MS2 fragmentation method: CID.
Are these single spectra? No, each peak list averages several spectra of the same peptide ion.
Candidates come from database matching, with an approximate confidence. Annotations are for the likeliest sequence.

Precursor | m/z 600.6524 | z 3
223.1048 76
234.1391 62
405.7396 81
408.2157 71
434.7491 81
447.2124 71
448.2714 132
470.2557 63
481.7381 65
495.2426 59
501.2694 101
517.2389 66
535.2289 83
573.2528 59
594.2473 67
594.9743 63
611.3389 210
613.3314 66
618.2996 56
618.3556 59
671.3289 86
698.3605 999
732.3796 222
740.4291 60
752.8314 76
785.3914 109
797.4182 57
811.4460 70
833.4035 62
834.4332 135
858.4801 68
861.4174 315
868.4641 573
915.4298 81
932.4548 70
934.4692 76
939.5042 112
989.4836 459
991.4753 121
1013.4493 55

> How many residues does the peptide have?
The peptide has 16 residues.

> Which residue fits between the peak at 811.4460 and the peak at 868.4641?
Taking the difference yields 57.0181, in agreement with glycine (G), residue mass 57.0215.

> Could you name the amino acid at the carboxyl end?
Lysine, K.

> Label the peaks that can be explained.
{"234.1391": "y2", "448.2714": "y4", "470.2557": "y9 2+", "495.2426": "b9 2+", "594.9743": "parent-NH3 3+", "611.3389": "y5", "698.3605": "y6", "732.3796": "b6", "811.4460": "y7", "861.4174": "b7", "868.4641": "y8", "915.4298": "b8-NH3", "932.4548": "b8", "939.5042": "y9", "989.4836": "b9"}

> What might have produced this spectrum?
LKEVFDEAGISYTLSK
Confidence: 0.99
Alternatives: none